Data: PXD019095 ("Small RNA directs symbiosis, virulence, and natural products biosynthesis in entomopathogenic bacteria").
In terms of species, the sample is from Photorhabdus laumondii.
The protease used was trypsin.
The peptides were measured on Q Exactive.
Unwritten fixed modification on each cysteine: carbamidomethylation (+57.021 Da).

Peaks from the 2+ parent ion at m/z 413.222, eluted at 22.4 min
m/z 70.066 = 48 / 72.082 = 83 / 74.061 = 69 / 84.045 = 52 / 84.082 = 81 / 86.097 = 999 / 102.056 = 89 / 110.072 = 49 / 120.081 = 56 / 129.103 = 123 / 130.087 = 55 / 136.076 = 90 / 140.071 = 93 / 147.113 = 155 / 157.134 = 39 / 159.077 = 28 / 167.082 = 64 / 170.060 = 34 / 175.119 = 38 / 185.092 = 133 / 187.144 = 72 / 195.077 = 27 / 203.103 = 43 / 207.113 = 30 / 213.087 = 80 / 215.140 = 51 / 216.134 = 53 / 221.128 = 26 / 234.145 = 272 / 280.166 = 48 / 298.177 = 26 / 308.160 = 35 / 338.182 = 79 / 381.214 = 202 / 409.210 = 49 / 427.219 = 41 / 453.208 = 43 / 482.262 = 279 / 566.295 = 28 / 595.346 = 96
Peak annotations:
mz,ion
74.061,Imm-T
84.045,Imm-E-H2O
84.082,Imm-K-NH3
86.097,Imm-L/I
102.056,a1
120.081,Imm-F
129.103,y1-H2O
130.087,y1-NH3
147.113,y1
187.144,int(TL-CO)
203.103,a2
213.087,b2-H2O
215.140,int(TL)
216.134,y2-H2O
234.145,y2
298.177,y5++
381.214,y3
427.219,b4-H2O
482.262,y4
595.346,y5
Sequence: ETLTFSK
Conf.: 99%
Molecular formula: C37H60N8O13; Protein match: Inclusion body protein (GPY51_18700, A0A6L9JSY0); Location: 52-58; Order not shown by the fragments: E1-T2